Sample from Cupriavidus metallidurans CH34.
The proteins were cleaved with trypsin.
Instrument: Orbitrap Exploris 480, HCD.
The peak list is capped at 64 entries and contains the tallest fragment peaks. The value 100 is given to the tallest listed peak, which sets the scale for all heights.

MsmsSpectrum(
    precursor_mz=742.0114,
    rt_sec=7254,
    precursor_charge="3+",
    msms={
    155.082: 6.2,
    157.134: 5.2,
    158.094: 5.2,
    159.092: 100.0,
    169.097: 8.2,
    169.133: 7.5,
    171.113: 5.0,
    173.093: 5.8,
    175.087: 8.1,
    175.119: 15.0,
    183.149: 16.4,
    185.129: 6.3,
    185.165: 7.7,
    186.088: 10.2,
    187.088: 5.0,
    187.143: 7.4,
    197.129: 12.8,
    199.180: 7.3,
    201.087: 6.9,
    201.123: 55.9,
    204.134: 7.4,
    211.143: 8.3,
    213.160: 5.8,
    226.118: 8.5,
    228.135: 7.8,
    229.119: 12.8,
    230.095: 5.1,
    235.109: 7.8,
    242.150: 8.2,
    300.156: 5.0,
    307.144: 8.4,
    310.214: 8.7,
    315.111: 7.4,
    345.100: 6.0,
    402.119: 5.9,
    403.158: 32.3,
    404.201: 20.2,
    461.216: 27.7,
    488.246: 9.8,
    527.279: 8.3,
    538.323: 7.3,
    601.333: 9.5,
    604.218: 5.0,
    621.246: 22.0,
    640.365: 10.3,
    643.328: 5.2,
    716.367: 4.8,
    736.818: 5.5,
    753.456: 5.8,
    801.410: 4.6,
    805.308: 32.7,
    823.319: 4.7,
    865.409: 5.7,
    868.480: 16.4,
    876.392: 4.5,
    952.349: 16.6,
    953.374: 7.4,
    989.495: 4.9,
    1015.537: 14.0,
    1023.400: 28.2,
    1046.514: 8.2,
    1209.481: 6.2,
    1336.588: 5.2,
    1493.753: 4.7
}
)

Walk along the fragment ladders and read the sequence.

At charge 3+, a precursor m/z of 742.0114 gives a neutral mass of 2223.012 Da.

Series: y; read from: C-terminus; start: water plus a proton (19.018):
y2 307.144: +288.126 = a gap that may be C(+57.02) + K (this step gives no order)
y3 404.201: +97.057 = P
y4 461.216: +57.015 = G
y5 621.246: +160.030 = C(+57.02)
y ion 823.319: +202.073 = a gap that may be A + M, or D + S (this step gives no order)
y ion 952.349: +129.030 = E
y ion 1023.400: +71.051 = A
y ion 1209.481: +186.081 = W
Subtract the last y ion from the whole peptide (MH+): 1014.54 = a gap, left open

Starting from a proton (1.007), the b series reads from the N-terminus:
b ion 527.279: +526.272 = a gap, left open
b ion 640.365: +113.086 = L/I
b ion 753.456: +113.091 = L/I
b ion 868.480: +115.024 = D
b ion 1015.537: +147.057 = F

What the steps support is [526.272 Da]LLDFWAE[202.073 Da]C(+57.02)GP[288.126 Da]; they leave the rest open. I and L are not distinguished.

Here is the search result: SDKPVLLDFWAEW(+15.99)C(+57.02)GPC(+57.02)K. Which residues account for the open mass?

526.272 = SDKPV (calculated 526.275)
202.073 = W(+15.99) (calculated 202.074)
288.126 = C(+57.02)K (calculated 288.126)
The whole peptide comes to 2223.013 Da, against 2223.012 measured.

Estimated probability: 0.90
Marked peaks:
159.092	imm. W
403.158	internal AEW(+15.99)
1023.400	y8
461.216	y4
621.246	y5
404.201	y3
952.349	y7
868.480	b8
1015.537	b9
640.365	b6
310.214	internal PVL
307.144	y2
527.279	b5
315.111	internal C(+57.02)GP
538.323	internal PVLLD
1209.481	y9
753.456	b7
604.218	y5-NH3
823.319	y6